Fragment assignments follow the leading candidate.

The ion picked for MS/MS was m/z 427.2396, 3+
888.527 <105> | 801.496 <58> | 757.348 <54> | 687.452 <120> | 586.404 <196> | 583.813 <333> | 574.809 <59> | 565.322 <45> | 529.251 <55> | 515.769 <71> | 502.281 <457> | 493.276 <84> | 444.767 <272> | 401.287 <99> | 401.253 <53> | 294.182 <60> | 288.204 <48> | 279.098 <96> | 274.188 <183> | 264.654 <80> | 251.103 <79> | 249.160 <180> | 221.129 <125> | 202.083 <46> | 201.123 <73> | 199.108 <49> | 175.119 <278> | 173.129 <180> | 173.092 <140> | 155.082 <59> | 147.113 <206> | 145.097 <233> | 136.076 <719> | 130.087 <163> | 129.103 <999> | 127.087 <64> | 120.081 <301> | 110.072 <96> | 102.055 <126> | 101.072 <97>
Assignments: 175.119 y1 +R | 288.204 y2 +I | 401.287 y3 +L | 586.404 y5 +GK | 687.452 y6 +T | 801.496 y7 +N | 401.253 y7 2+ | 888.527 y8 +S | 444.767 y8 2+ | 502.281 y9 2+ +D | 583.813 y10 2+ +Y | 493.276 y9-H2O 2+ | 574.809 y10-H2O 2+ | 249.160 a2 | 202.083 internal-SN | 251.103 internal-YD-CO | 279.098 internal-YD | 136.076 Imm-Y
Candidates, best first:
  IYDSNTGKLIR (prob. 0.99)
Calculated monoisotopic mass: 1278.6932 Da
Explained intensity: 49%
Backbone bonds with an ion: 9 of 10
Protein: RNA polymerase II subunit A C-terminal domain phosphatase (CTDP1, Q9Y5B0)
Position in protein: 773-783

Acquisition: Taxon: Homo sapiens. Sample conditions: strain: K562; material: cytoplasmic fraction; extract: total protein; method: nanoLC-MS/MS Q Exactive Plus, data-dependent. Digestion enzyme: trypsin. MS2 fragmentation method: HCD.